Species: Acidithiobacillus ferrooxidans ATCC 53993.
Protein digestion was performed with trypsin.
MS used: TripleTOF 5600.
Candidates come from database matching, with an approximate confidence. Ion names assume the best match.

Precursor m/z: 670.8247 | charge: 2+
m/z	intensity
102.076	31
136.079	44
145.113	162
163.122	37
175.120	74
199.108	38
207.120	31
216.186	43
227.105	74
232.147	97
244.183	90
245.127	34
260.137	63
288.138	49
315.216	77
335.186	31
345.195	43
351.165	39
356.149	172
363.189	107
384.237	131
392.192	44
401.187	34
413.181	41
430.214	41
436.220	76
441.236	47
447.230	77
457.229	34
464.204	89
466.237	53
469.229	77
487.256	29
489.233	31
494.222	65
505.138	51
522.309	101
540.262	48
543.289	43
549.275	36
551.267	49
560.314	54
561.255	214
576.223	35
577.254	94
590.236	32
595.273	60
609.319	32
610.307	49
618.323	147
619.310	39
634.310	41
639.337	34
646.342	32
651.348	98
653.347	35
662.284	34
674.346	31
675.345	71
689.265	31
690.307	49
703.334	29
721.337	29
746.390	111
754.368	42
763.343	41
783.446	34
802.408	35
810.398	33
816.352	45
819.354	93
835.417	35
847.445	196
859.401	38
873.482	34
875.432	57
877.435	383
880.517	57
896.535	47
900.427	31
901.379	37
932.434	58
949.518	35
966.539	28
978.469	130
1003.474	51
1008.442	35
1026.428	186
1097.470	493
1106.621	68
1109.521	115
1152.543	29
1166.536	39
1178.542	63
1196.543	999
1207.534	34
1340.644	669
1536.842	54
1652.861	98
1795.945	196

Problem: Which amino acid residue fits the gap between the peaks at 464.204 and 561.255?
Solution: Taking the difference yields 97.051, in agreement with proline (P), residue mass 97.053.

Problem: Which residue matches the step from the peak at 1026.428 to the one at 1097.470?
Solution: Measured gap 71.042 versus residue mass 71.037: a match to alanine (A).

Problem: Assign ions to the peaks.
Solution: 175.120 (y1); 522.309 (y4); 651.348 (y5); 877.435 (y7); 1026.428 (y8); 1097.470 (y9); 315.216 (b2); 464.204 (b3); 561.255 (b4); 690.307 (b5); 819.354 (b6); 932.434 (b7); 1003.474 (b8); 1166.536 (b9); 392.192 (y3-NH3); 634.310 (y5-NH3); 430.214 (y7-H2O^2+); 1008.442 (y8-H2O); 216.186 (a1); 436.220 (a3); 1340.644 (parent); 469.229 (int PEEI); 703.334 (int PEEIAY)

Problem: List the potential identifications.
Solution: (itraq4)-VAC(mmts)PEEIAYR
P(correct): 99%
Probable co-eluting peptide: (itraq4)-SMMTWIGQSR [z=2] - 447.230 (y4); 494.222 (b3); 560.314 (y5); 595.273 (b4); 746.390 (y6); 847.445 (y7); 1109.521 (y9)